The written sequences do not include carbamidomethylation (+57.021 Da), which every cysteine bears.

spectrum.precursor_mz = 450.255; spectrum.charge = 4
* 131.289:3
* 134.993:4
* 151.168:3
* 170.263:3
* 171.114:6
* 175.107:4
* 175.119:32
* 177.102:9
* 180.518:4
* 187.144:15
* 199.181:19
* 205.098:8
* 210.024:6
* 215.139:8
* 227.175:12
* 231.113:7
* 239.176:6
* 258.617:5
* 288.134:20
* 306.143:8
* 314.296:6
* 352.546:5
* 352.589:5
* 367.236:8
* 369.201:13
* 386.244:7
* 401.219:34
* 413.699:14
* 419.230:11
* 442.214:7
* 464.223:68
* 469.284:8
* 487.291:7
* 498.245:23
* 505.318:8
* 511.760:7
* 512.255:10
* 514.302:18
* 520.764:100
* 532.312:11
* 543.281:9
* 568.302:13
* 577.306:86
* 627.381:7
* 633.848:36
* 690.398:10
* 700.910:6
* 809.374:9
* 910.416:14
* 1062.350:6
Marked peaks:
175.119 y1
369.201 y3
498.245 y4
205.098 y5³⁺
413.699 y7²⁺
464.223 y8²⁺
520.764 y9²⁺
577.306 y10²⁺
633.848 y11²⁺
690.398 y12²⁺
171.114 b2
419.230 b4
532.312 b5
809.374 y7-NH3
910.416 y8-NH3
511.760 y9-H2O²⁺
512.255 y9-NH3²⁺
568.302 y10-H2O²⁺
401.219 b4-H2O
514.302 b5-H2O
627.381 b6-H2O
187.144 internal-TI-CO
199.181 internal-II-CO
215.139 internal-TI
227.175 internal-II
288.134 internal-GFT-H2O
306.143 internal-GFT
Sequences that fit: {"LGFTIILLTGRDEGHR": "secure"}
Calculated monoisotopic mass: 1796.9897 Da; Cleavages seen: 11 of 15; Neutral mass: 1796.991 Da; Order not shown by the fragments: L1-G2, F3-T4, G10-R11, G14-H15

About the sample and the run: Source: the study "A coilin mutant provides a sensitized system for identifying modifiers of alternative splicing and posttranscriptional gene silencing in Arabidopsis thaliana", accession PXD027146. Organism: Arabidopsis thaliana. Sample conditions: strain: Col-0; material: seedlings; time: 2 weeks old. Proteolysis: trypsin. Peptides were fragmented with HCD and the spectra were recorded on Q Exactive.